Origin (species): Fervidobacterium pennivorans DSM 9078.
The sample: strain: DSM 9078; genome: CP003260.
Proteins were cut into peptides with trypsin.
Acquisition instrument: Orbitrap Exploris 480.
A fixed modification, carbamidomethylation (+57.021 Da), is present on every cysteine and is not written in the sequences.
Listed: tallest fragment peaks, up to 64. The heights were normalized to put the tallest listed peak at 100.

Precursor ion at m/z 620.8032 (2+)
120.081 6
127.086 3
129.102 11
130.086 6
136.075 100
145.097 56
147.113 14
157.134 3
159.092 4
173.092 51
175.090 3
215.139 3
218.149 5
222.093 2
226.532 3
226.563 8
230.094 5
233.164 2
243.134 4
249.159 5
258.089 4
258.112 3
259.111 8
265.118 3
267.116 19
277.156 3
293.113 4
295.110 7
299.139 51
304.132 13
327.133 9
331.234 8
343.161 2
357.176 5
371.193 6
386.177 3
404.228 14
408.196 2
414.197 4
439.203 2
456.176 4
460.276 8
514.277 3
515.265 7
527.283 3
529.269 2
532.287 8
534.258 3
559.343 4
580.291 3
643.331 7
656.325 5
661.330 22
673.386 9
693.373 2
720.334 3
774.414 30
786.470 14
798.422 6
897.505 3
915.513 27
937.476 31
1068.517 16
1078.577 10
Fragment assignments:
m/z 147.113: y1
m/z 218.149: y2
m/z 404.228: y3
m/z 532.287: y4
m/z 661.330: y5
m/z 774.414: y6
m/z 937.476: y7
m/z 1068.517: y8
m/z 173.092: b2
m/z 304.132: b3
m/z 129.102: y1-H2O
m/z 130.086: y1-NH3
m/z 514.277: y4-H2O
m/z 515.265: y4-NH3
m/z 145.097: a2
m/z 215.139: int(IE-CO)
m/z 243.134: int(IE)
m/z 249.159: int(YI-CO)
m/z 267.116: int(MY-CO)
m/z 277.156: int(YI)
m/z 295.110: int(MY)
m/z 371.193: int(IEQ)
m/z 408.196: int(MYI)
m/z 534.258: int(YIEQ)
m/z 136.075: immonium Y
m/z 159.092: immonium W
Interpretation: TAMYIEQWAK [99%]
PTMs: none; Molecular formula: C57H85N13O16S; Monoisotopic mass: 1239.5958 Da; Precursor mass error: -3.2 ppm; Matched intensity: 64%; Backbone bonds with an ion: 8 of 9; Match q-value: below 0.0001; Protein: ABC-type dipeptide transport system, periplasmic component (Ferpe_1462, H9UDD8); Species: Fervidobacterium pennivorans; Peptide ends: one end was not made by the enzyme